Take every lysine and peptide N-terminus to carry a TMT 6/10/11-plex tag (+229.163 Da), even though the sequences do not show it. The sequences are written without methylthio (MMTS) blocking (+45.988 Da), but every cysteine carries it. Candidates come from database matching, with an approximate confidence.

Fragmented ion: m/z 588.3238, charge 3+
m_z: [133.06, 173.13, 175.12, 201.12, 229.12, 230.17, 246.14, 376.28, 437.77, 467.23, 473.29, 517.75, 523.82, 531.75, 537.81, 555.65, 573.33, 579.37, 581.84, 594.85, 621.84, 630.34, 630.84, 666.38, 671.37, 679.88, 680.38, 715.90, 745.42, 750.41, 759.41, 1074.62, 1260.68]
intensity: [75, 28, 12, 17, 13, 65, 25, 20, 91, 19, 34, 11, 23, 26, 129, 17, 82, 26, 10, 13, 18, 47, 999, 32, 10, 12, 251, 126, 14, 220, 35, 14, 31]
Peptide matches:
1) KATDAEADVASLN (prob. 99%)
PTMs: only the fixed ones
Theoretical neutral mass: 1761.9514 Da
Bonds covered: 9 of 12
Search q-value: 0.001
Observed mass: 1761.950 Da
Stretches of unproven order: K1-D4
Ion assignments: 133.06 [y(1)], 173.13 [internal SL-CO], 201.12 [internal SL], 229.12 [y(2)-NH3], 230.17 [whole tag], 246.14 [y(2)], 437.77 [b(4)++], 473.29 [b(5)++], 537.81 [b(6)++], 573.33 [b(7)++], 621.84 [b(8)-H2O++], 630.84 [b(8)++], 671.37 [b(9)-H2O++], 680.38 [b(9)++], 715.90 [b(10)++], 750.41 [b(11)-H2O++], 759.41 [b(11)++], 1074.62 [b(6)], 1260.68 [b(8)]

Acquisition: The biological material was derived from Mus musculus. Experimental condition: strain: C57BL/6J; material: quadriceps muscle; extract: TiO2 phosphopeptide enrichment (acetyl-lysine flow-through); sex: female; mixed groups: young, aged, aged + Corylin, pooled reference. Proteins were digested with trypsin. Note that the instrument was Orbitrap Fusion Lumos.